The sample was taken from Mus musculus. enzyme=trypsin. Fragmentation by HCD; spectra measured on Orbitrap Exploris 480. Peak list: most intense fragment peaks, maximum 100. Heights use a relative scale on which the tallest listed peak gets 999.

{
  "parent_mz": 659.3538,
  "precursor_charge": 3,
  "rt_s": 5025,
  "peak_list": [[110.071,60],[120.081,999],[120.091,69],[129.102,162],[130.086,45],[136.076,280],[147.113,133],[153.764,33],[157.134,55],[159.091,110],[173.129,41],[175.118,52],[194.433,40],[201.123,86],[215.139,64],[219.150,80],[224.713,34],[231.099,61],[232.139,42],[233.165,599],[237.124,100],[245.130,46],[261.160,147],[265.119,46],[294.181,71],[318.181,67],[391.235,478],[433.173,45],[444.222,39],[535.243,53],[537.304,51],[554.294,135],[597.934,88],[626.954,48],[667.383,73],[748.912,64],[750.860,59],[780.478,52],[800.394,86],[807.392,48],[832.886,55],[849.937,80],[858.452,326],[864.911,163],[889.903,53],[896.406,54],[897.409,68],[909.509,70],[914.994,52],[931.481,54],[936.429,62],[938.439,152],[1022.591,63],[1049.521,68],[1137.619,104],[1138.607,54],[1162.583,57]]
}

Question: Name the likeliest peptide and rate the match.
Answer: FLGYTEKDLELLYPFK (firm)

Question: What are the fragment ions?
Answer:
immonium F	120.081
a2+	233.165
y3+	391.235
y14++	858.452
immonium Y	136.076
y1-H2O+	129.102
b2+	261.160
y4+	554.294
y1+	147.113
y9+	1137.619
YT-CO internal	237.124
y14-NH3++	849.937
y5+	667.383
y2+	294.181
y7+	909.509
b9-H2O+	1049.521
b3+	318.181
y8+	1022.591
TE internal	231.099
y15++	914.994
YT internal	265.119
PF internal	245.130
y1-NH3+	130.086

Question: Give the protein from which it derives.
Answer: Epoxide hydrolase 1 (Ephx1, Q9D379), residues 271 to 286.

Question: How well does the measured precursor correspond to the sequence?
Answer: Computed m/z 659.3520, giving +2.7 ppm error.

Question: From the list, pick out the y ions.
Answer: y1, y2, y3, y4, y5, y7, y8, y9, y14 and y15.

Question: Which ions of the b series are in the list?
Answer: b2 and b3.